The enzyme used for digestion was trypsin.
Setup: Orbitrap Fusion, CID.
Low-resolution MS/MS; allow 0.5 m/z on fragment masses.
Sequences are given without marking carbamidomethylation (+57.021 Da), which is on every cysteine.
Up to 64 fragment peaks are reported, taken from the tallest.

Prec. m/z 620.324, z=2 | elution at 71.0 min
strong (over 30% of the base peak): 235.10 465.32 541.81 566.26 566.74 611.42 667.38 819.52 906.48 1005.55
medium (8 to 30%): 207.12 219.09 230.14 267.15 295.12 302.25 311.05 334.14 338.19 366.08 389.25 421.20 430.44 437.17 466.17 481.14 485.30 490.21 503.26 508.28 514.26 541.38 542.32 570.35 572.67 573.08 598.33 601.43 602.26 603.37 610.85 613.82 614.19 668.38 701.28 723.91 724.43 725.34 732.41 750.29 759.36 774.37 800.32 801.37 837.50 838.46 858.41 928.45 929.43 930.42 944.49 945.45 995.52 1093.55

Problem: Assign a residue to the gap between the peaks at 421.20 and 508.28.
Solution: The residue mass of serine (S) is 87.03, which matches the gap of 87.08.

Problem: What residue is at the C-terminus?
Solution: Lysine, K.

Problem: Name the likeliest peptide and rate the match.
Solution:
* AYVSSLETLEK (99%)

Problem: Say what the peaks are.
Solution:
906.48  y8
1005.55  y9
235.10  b2
611.42  precursor-H2O++
819.52  y7
334.14  b3
490.21  y4 or b5-H2O
207.12  a2
732.41  y6
750.29  b7
602.26  y5-NH3
421.20  b4
1093.55  b10
389.25  y3
508.28  b5
503.26  y9++

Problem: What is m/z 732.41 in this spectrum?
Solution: m/z 732.41 is labelled y6, which refers to the last 6 residues (LETLEK), charge 1+.

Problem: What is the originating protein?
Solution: Uncharacterized protein (AB1Y20_018941, A0AB34JT83), residues 174 to 184.

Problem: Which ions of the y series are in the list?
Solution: y3, y6, y7, y8 and y9.

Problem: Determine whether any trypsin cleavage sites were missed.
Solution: No, none.